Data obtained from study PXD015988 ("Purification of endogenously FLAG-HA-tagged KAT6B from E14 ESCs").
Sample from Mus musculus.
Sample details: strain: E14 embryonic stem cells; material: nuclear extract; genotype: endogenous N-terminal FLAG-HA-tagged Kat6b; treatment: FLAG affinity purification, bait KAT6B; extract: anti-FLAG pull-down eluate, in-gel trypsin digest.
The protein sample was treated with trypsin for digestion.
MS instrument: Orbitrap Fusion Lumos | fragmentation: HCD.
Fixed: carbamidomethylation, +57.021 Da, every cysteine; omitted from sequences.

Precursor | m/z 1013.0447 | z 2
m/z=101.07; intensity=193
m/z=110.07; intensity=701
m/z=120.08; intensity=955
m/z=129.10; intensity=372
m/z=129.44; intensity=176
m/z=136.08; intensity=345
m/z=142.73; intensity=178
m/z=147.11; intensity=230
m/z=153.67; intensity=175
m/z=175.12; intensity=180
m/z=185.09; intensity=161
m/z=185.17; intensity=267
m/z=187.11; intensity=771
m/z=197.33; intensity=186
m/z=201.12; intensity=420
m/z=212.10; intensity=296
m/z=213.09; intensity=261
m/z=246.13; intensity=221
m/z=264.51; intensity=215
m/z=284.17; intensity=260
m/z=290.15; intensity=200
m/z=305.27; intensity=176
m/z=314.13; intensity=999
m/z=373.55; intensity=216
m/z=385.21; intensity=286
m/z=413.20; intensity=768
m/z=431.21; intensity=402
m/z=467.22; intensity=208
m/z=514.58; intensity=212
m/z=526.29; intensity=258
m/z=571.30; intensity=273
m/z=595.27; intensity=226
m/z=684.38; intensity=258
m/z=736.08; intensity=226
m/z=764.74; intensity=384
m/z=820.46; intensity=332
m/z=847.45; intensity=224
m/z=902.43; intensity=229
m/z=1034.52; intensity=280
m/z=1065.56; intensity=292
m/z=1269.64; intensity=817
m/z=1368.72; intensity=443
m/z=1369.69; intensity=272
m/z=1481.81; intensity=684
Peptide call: ETTVLLVDELDLLWTHK
Reliability: very high, 99%
PTMs: none
Molecular formula: C93H149N21O29
Calculated monoisotopic mass: 2024.0830 Da
Precursor mass error: -4.0 ppm
Backbone bonds with an ion: 9 of 16
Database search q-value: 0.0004
Protein match: Origin recognition complex subunit 1 (Orc1, Q9Z1N2)
Position in protein: 592-608
Observed mass: 2024.075 Da
Order taken from the database: E1-V4, D8-L12
Ion assignments:
mz,ion
110.07,immonium H
129.10,y1-H2O
147.11,y1
201.12,int TV
213.09,b2-H2O
284.17,y2
314.13,b3-H2O
385.21,y3
413.20,b4-H2O
431.21,b4
526.29,b5-H2O
571.30,y4
684.38,y5
1269.64,y10
1368.72,y11
1481.81,y12